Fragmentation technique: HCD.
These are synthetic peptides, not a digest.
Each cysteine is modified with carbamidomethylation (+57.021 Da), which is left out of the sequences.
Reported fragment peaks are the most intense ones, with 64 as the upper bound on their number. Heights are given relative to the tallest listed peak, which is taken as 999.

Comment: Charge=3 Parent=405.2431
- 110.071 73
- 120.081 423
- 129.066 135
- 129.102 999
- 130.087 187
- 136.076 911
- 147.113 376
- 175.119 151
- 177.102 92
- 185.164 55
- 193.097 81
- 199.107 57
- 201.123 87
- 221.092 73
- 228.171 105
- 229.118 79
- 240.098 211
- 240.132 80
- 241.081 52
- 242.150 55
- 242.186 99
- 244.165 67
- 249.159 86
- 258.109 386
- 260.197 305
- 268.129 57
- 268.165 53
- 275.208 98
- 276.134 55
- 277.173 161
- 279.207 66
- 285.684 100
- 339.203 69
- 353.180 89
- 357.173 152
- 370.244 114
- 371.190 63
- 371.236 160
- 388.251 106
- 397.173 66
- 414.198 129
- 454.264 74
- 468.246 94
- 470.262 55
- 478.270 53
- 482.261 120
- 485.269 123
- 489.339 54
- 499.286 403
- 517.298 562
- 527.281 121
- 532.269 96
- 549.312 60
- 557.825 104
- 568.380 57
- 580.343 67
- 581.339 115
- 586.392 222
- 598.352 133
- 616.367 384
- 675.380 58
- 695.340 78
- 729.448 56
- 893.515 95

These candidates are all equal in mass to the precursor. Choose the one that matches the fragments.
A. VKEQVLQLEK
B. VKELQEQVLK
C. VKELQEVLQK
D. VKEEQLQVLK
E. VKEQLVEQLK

VKEQLVEQLK, labeled E.

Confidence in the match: 99%
Ion assignments:
129.102 → y1-18
130.087 → y1-17
147.113 → y1
228.171 → b2
242.186 → y2-18
260.197 → y2
339.203 → b3-18
353.180 → EQL-18 internal
370.244 → y3-18
371.190 → EQL internal
388.251 → y3
468.246 → b4-17
470.262 → EQLV internal
485.269 → b4
499.286 → y4-18
517.298 → y4
549.312 → y9-17^2+
557.825 → y9^2+
580.343 → b5-18
598.352 → b5
616.367 → y5
729.448 → y6